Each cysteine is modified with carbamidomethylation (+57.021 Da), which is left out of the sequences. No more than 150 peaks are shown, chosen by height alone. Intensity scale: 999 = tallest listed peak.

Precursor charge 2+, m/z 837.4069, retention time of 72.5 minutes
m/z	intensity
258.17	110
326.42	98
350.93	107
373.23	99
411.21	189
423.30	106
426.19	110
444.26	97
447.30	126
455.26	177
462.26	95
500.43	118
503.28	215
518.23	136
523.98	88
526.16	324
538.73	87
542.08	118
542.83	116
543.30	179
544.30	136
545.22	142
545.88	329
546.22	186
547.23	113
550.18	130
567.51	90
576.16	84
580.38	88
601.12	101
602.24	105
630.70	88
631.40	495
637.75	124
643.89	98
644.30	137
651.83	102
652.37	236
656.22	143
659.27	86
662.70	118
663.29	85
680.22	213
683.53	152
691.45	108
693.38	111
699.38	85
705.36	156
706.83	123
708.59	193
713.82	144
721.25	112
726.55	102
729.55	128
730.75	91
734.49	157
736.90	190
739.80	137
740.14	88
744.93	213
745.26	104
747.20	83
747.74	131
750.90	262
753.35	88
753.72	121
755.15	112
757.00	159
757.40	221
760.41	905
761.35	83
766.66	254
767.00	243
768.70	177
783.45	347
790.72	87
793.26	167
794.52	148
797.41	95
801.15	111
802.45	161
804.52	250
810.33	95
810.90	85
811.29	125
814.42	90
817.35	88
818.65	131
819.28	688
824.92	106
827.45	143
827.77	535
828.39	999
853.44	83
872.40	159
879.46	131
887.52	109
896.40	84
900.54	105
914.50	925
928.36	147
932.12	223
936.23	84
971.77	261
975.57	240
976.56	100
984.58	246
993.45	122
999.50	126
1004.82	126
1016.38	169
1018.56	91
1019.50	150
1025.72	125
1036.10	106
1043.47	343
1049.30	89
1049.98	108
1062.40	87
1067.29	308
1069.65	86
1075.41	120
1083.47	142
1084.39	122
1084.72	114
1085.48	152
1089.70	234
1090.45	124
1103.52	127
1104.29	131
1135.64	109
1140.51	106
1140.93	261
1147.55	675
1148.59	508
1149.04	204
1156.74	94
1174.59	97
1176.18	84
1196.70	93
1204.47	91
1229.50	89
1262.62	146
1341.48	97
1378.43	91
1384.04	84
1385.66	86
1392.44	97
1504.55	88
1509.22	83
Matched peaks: 828.39 [precursor-H2O^2]; 914.50 [y9]; 760.41 [b7]; 631.40 [b6]; 1043.47 [y10]; 928.36 [b9]; 518.23 [b5]; 999.50 [b10]; 258.17 [a3 or y2-NH3]; 1156.74 [y11]; 817.35 [y8]; 761.35 [b7+i]
Candidate sequences: {"[+42.0106]-ATATMLEPAAQSQGQK": "90%"}
PTMs: acetylation on the N-terminus
Theoretical neutral mass: 1672.8090 Da
Precursor error: -5.8 ppm
Backbone bonds with an ion: 6 of 15
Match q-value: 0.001
From protein: HTH myb-type domain-containing protein (AB1Y20_016908, A0AB34IDE8)
Residues: 2-17
Neutral mass: 1672.799 Da
Stretches of unproven order: A1-M5, Q11-K16

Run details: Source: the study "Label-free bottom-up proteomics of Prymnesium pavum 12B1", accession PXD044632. Source organism: Prymnesium parvum. The sample: strain: 12B1; material: lyophilized cell pellet; extract: tryptic peptides (urea/SDS lysate). The proteins had been digested by trypsin. Spectra were recorded on Orbitrap Fusion using CID fragmentation. Fragment masses are of low resolution, good to about 0.5 m/z.